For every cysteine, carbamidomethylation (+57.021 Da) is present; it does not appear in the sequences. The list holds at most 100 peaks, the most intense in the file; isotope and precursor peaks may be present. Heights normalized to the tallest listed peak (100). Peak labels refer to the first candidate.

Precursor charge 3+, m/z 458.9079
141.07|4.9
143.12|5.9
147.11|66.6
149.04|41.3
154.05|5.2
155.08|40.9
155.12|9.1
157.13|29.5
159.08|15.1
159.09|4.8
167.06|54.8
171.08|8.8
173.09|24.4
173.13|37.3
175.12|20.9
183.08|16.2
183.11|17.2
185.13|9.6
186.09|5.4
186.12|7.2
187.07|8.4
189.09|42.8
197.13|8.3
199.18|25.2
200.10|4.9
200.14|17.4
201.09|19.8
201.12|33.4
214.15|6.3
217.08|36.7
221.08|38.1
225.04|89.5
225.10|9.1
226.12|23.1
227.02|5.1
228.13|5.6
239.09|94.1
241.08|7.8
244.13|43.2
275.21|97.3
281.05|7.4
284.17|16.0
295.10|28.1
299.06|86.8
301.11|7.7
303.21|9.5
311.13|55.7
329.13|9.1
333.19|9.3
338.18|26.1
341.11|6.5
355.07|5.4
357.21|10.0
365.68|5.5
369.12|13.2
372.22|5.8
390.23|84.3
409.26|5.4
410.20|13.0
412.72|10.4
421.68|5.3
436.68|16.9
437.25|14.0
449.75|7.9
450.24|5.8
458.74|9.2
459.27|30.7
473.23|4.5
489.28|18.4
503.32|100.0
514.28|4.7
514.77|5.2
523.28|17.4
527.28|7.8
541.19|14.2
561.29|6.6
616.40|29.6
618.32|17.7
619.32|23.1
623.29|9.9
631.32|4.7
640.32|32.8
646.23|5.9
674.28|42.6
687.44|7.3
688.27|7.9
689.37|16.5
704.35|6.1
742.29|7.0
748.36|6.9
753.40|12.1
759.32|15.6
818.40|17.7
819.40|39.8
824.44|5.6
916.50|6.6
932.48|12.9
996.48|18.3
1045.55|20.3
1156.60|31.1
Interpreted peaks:
| m/z | ion |
|---|---|
| 147.11 | y1 +K |
| 275.21 | y2 +K |
| 390.23 | y3 +N(deam) |
| 503.32 | y4 +L |
| 616.40 | y5 +I |
| 687.44 | y6 +A |
| 916.50 | y8 +DN |
| 1045.55 | y9 +E |
| 523.28 | y9++ |
| 631.32 | y11++ +SE |
| 201.12 | b2 +LS |
| 759.32 | b7 |
| 372.22 | y3-H2O |
| 514.28 | y9-H2O++ |
| 514.77 | y9-NH3++ |
| 183.11 | b2-H2O |
| 742.29 | b7-NH3 |
| 173.13 | a2 |
| 301.11 | int(DNA) |
| 357.21 | int(LN(deam)K) |
Proposed sequence: LSEEDNAILN(deam)KK
Assignment confidence: 0.99
PTMs: deamidation on N10
Cleavages seen: 10 of 11
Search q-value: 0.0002
From protein: Small ribosomal subunit protein eS8 (rps-8, P48156)
Location: 129-140
Species: Caenorhabditis elegans
Neutral mass: 1373.702 Da

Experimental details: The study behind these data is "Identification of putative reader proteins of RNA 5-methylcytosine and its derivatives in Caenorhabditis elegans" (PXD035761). Organism(s): Caenorhabditis elegans. Whole-worm lysate pulldown with biotinylated modified RNA baits; TCEP reduction, iodoacetamide alkylation, Lys-C/trypsin digestion, C18 desalting; nano RP-LC (50 cm EASY-Spray C18, 4 h gradient) on Q Exactive, DDA top-15 HCD; MaxQuant, iBAQ. Recorded for this sample: material: whole worm lysate, RNA bait pulldown; time: gravid adult; medium: NGM plates with E. coli HB101. Enzyme: trypsin. Mass spectrometer: Q Exactive. Charge deconvolution was applied to those fragments whose charge was readable.